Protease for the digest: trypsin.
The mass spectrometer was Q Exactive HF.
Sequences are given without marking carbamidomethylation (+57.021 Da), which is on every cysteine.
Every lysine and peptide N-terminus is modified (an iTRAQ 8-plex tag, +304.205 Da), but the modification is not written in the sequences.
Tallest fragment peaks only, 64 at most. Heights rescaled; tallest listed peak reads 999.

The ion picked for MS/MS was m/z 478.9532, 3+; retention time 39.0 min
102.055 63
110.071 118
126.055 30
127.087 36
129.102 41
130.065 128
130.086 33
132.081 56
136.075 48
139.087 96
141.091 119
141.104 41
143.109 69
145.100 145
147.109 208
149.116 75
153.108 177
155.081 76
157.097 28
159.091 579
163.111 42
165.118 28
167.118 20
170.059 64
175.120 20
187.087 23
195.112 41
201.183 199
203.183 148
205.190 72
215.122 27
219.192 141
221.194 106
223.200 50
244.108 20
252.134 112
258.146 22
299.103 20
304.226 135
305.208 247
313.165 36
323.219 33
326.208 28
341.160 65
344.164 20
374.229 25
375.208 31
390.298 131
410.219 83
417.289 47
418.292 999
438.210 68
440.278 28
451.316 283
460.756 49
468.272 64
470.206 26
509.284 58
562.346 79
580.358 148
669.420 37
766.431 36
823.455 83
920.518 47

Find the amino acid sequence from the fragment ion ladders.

Precursor record: m/z 478.9532 | charge 3+ | neutral mass 1433.838 Da.

y ladder, starting at 19.018 for water plus a proton, read from the C-terminus:
y1 451.316: +432.298 = K(+304.21)
y2 580.358: +129.042 = E
y3 766.431: +186.073 = W
y4 823.455: +57.024 = G
y5 920.518: +97.063 = P
The gap from the last y ion to the whole peptide (MH+) is 514.33, which corresponds to possibly L/I + P, after taking off the terminal +304.21 (order not shown)

Reading from the N-terminal end, the b series starts at a proton (1.007):
b1 418.292: +417.285 = L/I with the terminal +304.21
b ion 669.420: +251.128 = residues left unassigned
MH+ minus water minus the last b ion: 747.41 = residues left unassigned

Across the two ladders, b 418.292 to the complement of y 920.518: 97.04 = P

The match is the peptide LPPGWEK. Its calculated mass is 1433.849 Da. The steps do not tell L from I, so the letters chosen there are not shown by the ladders.

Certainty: high
Interpreted peaks:
m/z 102.06: immonium E
m/z 127.09: internal-PG-CO
m/z 155.08: internal-PG
m/z 159.09: immonium W
m/z 167.12: internal-PP-CO
m/z 195.11: internal-PP
m/z 244.11: internal-GW
m/z 252.13: internal-PPG
m/z 305.21: whole tag
m/z 341.16: internal-PGW
m/z 375.21: y3-NH3(2+)
m/z 390.30: a1
m/z 418.29: b1
m/z 438.21: internal-PPGW
m/z 451.32: y1
m/z 460.76: y5(2+)
m/z 509.28: y6(2+)
m/z 562.35: y2-H2O
m/z 580.36: y2
m/z 669.42: b4
m/z 766.43: y3
m/z 823.46: y4
m/z 920.52: y5